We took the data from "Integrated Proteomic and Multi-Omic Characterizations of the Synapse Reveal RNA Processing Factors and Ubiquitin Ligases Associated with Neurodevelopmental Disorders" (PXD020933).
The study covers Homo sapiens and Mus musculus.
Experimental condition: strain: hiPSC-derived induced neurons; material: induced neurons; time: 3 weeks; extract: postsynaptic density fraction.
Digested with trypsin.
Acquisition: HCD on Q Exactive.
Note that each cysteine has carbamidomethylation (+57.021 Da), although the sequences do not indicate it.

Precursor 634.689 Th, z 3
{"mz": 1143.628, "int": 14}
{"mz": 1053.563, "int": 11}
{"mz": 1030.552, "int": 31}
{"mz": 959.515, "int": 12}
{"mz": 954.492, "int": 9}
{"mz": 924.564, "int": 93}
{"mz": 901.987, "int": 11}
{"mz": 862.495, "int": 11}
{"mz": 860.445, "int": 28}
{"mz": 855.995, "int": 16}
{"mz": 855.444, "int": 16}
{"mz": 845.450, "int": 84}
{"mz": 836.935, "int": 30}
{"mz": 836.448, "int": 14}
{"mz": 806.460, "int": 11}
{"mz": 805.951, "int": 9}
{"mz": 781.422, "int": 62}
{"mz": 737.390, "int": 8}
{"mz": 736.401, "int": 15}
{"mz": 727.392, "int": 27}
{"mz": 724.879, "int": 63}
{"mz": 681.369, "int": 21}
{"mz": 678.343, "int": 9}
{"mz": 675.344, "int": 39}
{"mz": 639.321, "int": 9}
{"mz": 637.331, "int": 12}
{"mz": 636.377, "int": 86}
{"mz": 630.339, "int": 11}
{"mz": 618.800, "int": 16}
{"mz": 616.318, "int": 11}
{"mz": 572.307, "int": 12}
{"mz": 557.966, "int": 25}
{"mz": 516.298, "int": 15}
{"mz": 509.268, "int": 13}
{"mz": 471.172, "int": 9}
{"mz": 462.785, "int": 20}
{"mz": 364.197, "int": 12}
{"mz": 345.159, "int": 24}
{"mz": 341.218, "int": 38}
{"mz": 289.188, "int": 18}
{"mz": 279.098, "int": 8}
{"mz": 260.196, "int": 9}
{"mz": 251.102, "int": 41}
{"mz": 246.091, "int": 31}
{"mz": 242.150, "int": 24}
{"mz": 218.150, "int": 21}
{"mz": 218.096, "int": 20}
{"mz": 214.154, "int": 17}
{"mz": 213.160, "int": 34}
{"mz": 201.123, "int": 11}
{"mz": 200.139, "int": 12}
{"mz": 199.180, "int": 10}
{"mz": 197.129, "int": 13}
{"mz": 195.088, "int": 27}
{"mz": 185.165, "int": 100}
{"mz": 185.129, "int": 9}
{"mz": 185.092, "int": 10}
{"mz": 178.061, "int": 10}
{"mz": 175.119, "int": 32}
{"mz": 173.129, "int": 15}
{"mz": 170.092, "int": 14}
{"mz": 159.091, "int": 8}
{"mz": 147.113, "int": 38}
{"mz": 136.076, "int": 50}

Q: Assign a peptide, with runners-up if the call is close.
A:
  VIQIVINRDDVQGYAAK (0.99)

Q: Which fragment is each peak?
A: y1 147.11 | y2 218.15 | y3 289.19 | y5 509.27 | y6 637.33 | y7 736.40 | y11++ 618.80 | y12++ 675.34 | y13++ 724.88 | y14++ 781.42 | y15++ 845.45 | y16++ 901.99 | b2 213.16 | b3 341.22 | y2-H2O 200.14 | y2-NH3 201.12 | y15-H2O++ 836.45 | y15-NH3++ 836.94 | a2 185.17 | internal IQ-CO 214.15 | internal IQ 242.15 | Imm-Y 136.08

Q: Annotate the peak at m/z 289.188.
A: The ion y3 accounts for m/z 289.188: the last 3 residues (AAK), charge 1+.